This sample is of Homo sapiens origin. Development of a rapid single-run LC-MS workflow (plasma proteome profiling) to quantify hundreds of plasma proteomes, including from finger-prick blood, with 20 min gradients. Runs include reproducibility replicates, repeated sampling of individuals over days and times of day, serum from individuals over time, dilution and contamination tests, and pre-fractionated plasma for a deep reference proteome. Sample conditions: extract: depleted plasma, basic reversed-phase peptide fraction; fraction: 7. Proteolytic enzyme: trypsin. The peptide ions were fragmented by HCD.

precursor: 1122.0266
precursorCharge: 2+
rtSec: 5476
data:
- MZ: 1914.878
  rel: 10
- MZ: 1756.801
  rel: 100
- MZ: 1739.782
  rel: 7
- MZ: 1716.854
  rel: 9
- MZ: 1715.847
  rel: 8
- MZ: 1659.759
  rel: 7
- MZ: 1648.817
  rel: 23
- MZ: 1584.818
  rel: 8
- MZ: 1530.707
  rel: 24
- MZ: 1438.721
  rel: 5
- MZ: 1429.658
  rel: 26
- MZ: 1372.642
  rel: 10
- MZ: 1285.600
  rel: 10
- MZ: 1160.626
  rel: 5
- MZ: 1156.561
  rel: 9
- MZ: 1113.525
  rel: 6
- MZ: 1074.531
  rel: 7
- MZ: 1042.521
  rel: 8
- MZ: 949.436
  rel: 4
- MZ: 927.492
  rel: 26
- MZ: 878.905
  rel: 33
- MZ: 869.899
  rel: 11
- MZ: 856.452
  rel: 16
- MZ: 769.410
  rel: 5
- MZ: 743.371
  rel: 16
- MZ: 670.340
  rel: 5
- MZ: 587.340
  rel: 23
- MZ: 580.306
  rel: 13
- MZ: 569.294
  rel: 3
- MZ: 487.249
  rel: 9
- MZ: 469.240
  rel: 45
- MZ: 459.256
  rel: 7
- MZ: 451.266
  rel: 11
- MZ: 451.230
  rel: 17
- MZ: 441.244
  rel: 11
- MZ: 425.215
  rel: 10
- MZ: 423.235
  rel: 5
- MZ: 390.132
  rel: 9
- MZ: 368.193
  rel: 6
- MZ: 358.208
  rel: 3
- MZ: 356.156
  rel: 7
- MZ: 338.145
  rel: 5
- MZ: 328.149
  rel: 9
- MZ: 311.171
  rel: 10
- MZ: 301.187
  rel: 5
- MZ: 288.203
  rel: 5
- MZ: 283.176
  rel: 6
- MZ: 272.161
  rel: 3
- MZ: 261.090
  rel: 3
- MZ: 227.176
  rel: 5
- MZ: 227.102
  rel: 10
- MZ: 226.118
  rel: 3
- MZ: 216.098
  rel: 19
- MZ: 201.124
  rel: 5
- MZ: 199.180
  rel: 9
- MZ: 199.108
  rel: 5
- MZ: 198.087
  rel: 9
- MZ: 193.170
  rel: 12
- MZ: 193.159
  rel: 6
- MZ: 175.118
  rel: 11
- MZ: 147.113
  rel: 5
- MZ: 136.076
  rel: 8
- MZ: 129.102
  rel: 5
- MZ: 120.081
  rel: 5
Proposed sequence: GGTLGTPQ[Deamidated]TGSENDALYEYLR
Confidence in the match: high
Modifications: deamidation on Q8
Elemental formula: C96H147N25O37
Intensity explained: 66%
Organism: Homo sapiens
Residues the ladder does not order: G1-T3, G5-T6
Peak annotations: immonium Y 136.076, y1 175.118, b3-H2O 198.087, TP internal 199.108, b3 216.098, PQ[Deamidated] internal 227.102, GTL internal 272.161, y2 288.203, b4-H2O 311.171, TPQ[Deamidated] internal 328.149, b5-H2O 368.193, y3 451.266, a6 459.256, b6-H2O 469.240, b6 487.249, y4 580.306, y5 743.371, y6 856.452, y15-H2O++ 869.899, y15++ 878.905, y7 927.492, y8 1042.521, y9 1156.561, y10 1285.600, y11 1372.642, y12 1429.658, y13 1530.707, y14 1659.759, y15-NH3 1739.782, y15 1756.801, y17 1914.878